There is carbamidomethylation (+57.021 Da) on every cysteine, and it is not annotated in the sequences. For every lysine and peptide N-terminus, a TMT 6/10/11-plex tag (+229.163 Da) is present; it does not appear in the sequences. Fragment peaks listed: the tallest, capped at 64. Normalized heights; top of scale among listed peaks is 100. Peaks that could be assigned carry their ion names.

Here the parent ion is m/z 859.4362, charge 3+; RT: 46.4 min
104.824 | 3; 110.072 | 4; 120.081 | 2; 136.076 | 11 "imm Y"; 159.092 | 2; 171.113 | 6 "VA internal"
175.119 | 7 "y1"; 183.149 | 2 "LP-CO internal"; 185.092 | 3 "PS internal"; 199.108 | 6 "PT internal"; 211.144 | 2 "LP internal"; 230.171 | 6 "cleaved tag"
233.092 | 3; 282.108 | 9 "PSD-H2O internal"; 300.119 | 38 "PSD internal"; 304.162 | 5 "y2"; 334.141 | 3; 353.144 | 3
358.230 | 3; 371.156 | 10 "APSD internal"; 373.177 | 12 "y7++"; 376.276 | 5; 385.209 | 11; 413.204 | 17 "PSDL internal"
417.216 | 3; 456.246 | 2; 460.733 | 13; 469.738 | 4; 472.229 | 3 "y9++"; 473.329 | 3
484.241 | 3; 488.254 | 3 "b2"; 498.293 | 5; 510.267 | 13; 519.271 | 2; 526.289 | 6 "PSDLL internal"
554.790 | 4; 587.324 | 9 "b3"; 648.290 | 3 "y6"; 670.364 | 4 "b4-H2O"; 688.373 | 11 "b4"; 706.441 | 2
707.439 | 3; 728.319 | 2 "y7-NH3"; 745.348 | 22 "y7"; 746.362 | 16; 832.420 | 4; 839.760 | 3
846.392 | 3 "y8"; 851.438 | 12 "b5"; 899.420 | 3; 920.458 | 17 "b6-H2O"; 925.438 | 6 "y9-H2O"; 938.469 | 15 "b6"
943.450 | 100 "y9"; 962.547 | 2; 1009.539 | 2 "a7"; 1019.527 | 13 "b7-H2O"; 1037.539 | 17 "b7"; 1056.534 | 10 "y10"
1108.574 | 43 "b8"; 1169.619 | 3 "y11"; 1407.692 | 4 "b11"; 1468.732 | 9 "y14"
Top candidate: EEVTYSVAPSDLLPTPGASEER (99%)
Mods: only the fixed ones
Formula: C109[13C]4H179N26[15N]O41
Monoisotopic mass: 2575.2856 Da
Precursor error: +0.4 ppm
Protein's organism: Rattus norvegicus
Neutral mass: 2575.287 Da

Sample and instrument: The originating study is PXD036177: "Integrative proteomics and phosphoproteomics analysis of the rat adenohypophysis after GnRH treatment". Taxon: Rattus norvegicus. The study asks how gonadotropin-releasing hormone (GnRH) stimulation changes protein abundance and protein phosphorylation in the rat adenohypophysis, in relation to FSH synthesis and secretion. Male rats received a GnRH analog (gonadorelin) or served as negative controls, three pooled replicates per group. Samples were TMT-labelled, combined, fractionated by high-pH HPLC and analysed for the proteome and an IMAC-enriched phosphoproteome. The sample: material: adenohypophysis; multiplexed conditions: negative control and GnRH (gonadorelin) treated. Enzymatic digestion was performed using trypsin. Recorded with HCD fragmentation (instrument: Q Exactive HF).